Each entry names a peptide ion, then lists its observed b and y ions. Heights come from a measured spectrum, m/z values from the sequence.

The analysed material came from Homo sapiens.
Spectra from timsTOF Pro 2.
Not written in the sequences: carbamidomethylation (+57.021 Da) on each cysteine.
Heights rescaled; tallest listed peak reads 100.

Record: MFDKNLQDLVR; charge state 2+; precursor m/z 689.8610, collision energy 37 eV
<peaks>
279.116 <34> "b2"
387.271 <69> "y3"
394.143 <49> "b3"
502.298 <16> "y4"
630.357 <79> "y5"
636.281 <34> "b5"
743.441 <66> "y6"
749.365 <15> "b6"
857.484 <100> "y7"
877.424 <13> "b7"
985.579 <43> "y8"
1100.606 <36> "y9"
1105.535 <7> "b9"
1204.603 <26> "b10"
1247.674 <27> "y10"
</peaks>

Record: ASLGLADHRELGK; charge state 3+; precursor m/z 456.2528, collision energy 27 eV
<peaks>
317.218 <31> "y3"
329.182 <41> "b4"
370.214 <65> "y6^2"
427.728 <39> "y7^2"
446.261 <17> "y4"
463.246 <26> "y8^2"
519.788 <58> "y9^2"
548.299 <52> "y10^2"
582.312 <9> "b11^2"
602.362 <18> "y5"
604.841 <100> "y11^2"
648.357 <33> "y12^2"
739.421 <57> "y6"
854.448 <8> "y7"
921.490 <21> "b9"
925.485 <42> "y8"
1095.591 <37> "y10"
</peaks>

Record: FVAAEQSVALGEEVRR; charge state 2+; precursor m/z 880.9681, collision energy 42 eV
<peaks>
430.288 <78> "y3"
518.261 <47> "b5"
559.331 <82> "y4"
733.352 <29> "b7"
745.395 <84> "y6"
832.420 <56> "b8"
903.457 <100> "b9"
1115.617 <44> "y10"
1202.605 <58> "b12"
</peaks>

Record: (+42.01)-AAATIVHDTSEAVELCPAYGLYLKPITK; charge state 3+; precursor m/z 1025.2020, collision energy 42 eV
<peaks>
248.160 <34> "y2"
256.129 <49> "b3"
458.297 <96> "y4"
470.261 <13> "b5"
516.826 <50> "y9^2"
569.329 <12> "b6"
569.772 <12> "b11^2"
586.392 <35> "y5"
605.291 <70> "b12^2"
654.825 <48> "b13^2"
682.403 <51> "y12^2"
699.476 <16> "y6"
719.346 <13> "b14^2"
762.418 <91> "y13^2"
775.888 <12> "b15^2"
818.960 <33> "y14^2"
821.415 <13> "b8"
855.904 <49> "b16^2"
862.540 <26> "y7"
904.430 <30> "b17^2"
922.463 <16> "b9"
939.949 <78> "b18^2"
1032.645 <18> "y9"
1127.095 <100> "y20^2"
1195.708 <13> "y10"
1209.575 <12> "b12"
1253.138 <65> "y22^2"
1308.643 <30> "b13"
1308.654 <16> "b24^2"
1363.798 <28> "y12"
1409.738 <13> "y25^2"
1437.686 <12> "b14"
1523.829 <12> "y13"
1550.770 <30> "b15"
1636.913 <27> "y14"
</peaks>

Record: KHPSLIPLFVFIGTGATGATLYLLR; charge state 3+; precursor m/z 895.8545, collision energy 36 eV
<peaks>
266.161 <71> "b2"
288.203 <79> "y2"
401.287 <80> "y3"
443.779 <30> "b8^2"
504.298 <47> "y9^2"
517.313 <69> "b9^2"
564.350 <29> "y4"
566.847 <56> "b10^2"
618.851 <26> "y12^2"
640.382 <91> "b11^2"
647.362 <50> "y13^2"
676.414 <26> "b6"
677.434 <27> "y5"
696.924 <33> "b12^2"
703.904 <23> "y14^2"
725.434 <96> "b13^2"
775.958 <59> "b14^2"
777.438 <12> "y15^2"
778.482 <58> "y6"
804.469 <48> "b15^2"
839.988 <41> "b16^2"
849.519 <28> "y7"
890.511 <24> "b17^2"
906.541 <100> "y8"
919.022 <43> "b18^2"
954.541 <24> "b19^2"
1005.065 <51> "b20^2"
1007.588 <50> "y9"
1033.619 <27> "b9"
1078.625 <27> "y10"
1118.659 <14> "y21^2"
1132.688 <11> "b10"
1135.647 <90> "y11"
1236.695 <23> "y12"
1279.756 <29> "b11"
1293.716 <54> "y13"
1392.840 <27> "b12"
1406.800 <24> "y14"
1449.862 <12> "b13"
1652.937 <24> "y16"
</peaks>

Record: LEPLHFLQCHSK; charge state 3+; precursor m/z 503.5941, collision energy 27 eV
<peaks>
371.204 <23> "y3"
528.756 <85> "y8^2"
569.789 <100> "b9^2"
633.824 <83> "y10^2"
659.293 <56> "y5"
919.445 <48> "y7"
</peaks>